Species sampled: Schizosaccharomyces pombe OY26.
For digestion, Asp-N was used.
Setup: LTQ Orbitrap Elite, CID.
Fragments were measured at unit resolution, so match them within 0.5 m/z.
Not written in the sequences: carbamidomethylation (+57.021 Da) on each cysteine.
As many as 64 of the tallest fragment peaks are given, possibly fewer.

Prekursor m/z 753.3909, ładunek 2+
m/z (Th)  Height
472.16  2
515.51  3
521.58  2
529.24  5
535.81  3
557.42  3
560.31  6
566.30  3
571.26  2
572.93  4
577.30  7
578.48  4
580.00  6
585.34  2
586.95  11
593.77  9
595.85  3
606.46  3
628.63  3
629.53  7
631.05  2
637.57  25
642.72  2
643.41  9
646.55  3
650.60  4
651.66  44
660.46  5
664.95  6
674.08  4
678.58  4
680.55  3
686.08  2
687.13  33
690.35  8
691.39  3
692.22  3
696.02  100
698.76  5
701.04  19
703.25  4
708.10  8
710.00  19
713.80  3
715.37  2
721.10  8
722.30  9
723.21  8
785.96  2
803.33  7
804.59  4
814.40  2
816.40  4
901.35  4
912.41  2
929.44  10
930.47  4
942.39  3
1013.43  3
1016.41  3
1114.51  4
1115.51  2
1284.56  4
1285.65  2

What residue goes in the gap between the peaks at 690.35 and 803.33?
The gap comes to 112.98. The residue that fits is leucine or isoleucine (L/I), residue mass 113.08.

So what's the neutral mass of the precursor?
By the relation M = (m/z − 1.00728) × 2, M is 1504.767 Da.

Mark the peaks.
mz,ion
696.02,y12^2+
651.66,b11^2+
687.13,y12-H2O^2+
637.57,y11-H2O^2+
701.04,b12^2+
586.95,b10^2+
929.44,b8
690.35,y6
577.30,y5
803.33,y7
560.31,y5-NH3
529.24,b5-H2O
703.25,b6
1284.56,b11-NH3
930.47,b8 isotope
816.40,b7
1016.41,b9
566.30,y10^2+
691.39,y6 isotope
912.41,b8-NH3
1285.65,b11-NH3 isotope

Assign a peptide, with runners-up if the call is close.
DVCTARIISREVS
Confidence in the match: near certain
Other contenders: nothing close

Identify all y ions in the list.
y5, y6, y7, y10 and y12.

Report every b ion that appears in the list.
b6, b7, b8, b9, b10, b11 and b12.